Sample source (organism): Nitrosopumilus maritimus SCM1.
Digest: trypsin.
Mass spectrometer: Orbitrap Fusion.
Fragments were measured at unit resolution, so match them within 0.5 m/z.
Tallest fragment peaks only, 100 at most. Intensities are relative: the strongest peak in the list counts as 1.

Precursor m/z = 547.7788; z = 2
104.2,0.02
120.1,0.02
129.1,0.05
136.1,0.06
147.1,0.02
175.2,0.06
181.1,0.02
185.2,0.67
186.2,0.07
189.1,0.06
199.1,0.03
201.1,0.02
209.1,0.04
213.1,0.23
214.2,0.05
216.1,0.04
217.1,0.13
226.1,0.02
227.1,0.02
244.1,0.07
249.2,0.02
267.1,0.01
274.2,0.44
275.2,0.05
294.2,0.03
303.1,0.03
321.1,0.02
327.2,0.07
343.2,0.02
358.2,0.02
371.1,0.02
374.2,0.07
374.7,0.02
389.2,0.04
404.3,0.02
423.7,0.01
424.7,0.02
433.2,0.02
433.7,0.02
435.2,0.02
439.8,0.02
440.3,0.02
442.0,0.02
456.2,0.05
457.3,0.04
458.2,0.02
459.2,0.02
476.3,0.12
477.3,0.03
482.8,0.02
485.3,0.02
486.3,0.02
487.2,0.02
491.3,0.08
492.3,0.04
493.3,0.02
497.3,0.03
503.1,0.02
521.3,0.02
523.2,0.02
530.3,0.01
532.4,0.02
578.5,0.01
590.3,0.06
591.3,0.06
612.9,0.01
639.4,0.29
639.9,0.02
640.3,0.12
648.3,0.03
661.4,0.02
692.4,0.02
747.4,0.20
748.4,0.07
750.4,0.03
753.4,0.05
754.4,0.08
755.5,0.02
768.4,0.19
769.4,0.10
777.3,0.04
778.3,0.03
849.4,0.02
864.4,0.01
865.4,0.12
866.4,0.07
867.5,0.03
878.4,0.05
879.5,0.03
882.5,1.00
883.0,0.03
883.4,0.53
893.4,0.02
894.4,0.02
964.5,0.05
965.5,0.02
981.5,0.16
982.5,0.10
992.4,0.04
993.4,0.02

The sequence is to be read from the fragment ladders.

For precursor m/z 547.7788 and charge 2+: neutral mass 1093.543 Da.

y ladder as read from the C-terminus, with water plus a proton (19.018) as the base:
y1 175.2: +156.2 = R
y2 274.2: +99.0 = V
y3 389.2: +115.0 = D
y4 476.3: +87.1 = S
y5 639.4: +163.1 = Y
y6 768.4: +129.0 = E
y7 882.5: +114.1 = N
y8 981.5: +99.0 = V
From the final y ion to the full peptide (MH+): 113.1 = L/I

For the b series, read from the N-terminus and start from a proton (1.007):
b2 213.1: +212.1 = a gap that fits D + P, or L/I + V (order open)
b3 327.2: +114.1 = N
b4 456.2: +129.0 = E

Assigned peptide IVNEYSDVR, theoretical mass 1093.540 Da. The masses do not tell L from I, so that choice is not read from the ladders.

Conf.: 0.99
Fragment matches:
* 882.5 = y7
* 185.2 = a2
* 274.2 = y2
* 639.4 = y5
* 213.1 = b2
* 768.4 = y6
* 981.5 = y8
* 476.3 = y4
* 865.4 = y7-NH3
* 769.4 = y6 M+1
* 982.5 = y8 M+1
* 491.3 = y8^2+
* 327.2 = b3
* 866.4 = y7-NH3 M+1
* 175.2 = y1
* 136.1 = immonium Y
* 456.2 = b4
* 964.5 = y8-NH3
* 389.2 = y3
* 477.3 = y4 M+1
* 750.4 = y6-H2O
* 965.5 = y8-NH3 M+1
* 459.2 = y4-NH3